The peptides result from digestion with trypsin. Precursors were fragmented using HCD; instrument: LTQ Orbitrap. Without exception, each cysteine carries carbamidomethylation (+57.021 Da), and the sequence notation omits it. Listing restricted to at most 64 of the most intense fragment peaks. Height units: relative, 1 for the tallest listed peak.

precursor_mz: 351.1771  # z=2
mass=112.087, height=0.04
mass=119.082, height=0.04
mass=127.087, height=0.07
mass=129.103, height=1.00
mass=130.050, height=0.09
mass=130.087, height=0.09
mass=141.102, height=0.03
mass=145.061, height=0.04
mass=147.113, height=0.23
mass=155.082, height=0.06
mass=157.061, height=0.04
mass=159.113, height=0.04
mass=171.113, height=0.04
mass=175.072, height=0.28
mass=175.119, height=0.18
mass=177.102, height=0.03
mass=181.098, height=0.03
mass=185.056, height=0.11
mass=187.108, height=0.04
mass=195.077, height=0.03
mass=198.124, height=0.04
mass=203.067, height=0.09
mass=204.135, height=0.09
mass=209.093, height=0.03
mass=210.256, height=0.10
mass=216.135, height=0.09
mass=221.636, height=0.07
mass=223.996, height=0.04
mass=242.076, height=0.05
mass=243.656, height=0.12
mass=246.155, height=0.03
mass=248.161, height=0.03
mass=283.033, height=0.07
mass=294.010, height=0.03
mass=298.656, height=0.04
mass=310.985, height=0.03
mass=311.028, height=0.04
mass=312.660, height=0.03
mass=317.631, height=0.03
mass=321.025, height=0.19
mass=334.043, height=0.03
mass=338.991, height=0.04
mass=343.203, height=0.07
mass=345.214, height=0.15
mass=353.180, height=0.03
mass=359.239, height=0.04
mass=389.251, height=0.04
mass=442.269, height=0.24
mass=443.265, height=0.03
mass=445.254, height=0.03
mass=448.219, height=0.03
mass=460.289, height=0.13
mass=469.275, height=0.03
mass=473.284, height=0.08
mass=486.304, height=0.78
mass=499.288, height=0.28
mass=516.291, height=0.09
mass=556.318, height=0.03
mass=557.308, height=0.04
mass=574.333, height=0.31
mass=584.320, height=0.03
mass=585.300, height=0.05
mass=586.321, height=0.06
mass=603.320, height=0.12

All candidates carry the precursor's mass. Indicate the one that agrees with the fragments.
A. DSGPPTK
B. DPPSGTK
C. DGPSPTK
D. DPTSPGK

A
How many b and y ions match? 8 for A, 3 for B, 4 for C and 3 for D.

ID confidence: 99%
Matched peaks: y1-18 (129.103) | y1-17 (130.087) | y1 (147.113) | a2 (175.072) | b2-18 (185.056) | b2 (203.067) | y4^2 (221.636) | b3-18 (242.076) | y2 (248.161) | y3 (345.214) | int. GPPT (353.180) | y4 (442.269) | y5 (499.288) | y6 (586.321)